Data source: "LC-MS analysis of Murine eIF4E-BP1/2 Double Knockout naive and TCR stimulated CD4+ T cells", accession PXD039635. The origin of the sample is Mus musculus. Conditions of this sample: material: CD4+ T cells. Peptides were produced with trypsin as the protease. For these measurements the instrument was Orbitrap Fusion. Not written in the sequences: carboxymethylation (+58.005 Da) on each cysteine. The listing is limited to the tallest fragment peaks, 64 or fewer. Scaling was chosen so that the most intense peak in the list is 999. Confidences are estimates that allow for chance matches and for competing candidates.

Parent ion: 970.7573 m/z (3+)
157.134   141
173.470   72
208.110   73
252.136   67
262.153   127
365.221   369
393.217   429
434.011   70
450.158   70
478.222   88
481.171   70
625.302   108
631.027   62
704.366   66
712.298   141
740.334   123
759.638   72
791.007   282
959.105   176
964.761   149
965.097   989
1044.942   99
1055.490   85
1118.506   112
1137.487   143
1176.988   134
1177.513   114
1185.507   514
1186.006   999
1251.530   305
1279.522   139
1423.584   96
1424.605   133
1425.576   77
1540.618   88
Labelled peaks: 1186.006: y21^2+i; 965.097: precursor-NH3^3; 1185.507: y21^2; 393.217: b4-NH3; 1251.530: b23-H2O^2; 964.761: precursor-H2O^3; 712.298: y12^2; 1279.522: y10; 1176.988: y21-NH3^2; 262.153: y2; 740.334: y6; 1118.506: y9; 625.302: y5; 1423.584: y12; 478.222: y4; 1055.490: b10-H2O; 208.110: b2-H2O
Leading candidate: QPAIMPGQSYGLEDGSCSYKDFSESR [probable, 90%]
PTMs: only the fixed ones | Elemental formula: C123H184N32O46S2 | Calculated mass: 2909.2484 Da | Precursor mass error: +0.6 ppm | Intensity explained: 68% | Backbone bonds with an ion: 8 of 25 | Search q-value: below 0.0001 | Source protein: Heterogeneous nuclear ribonucleoprotein L (Hnrnpl, Q8R081) | Location: 453-478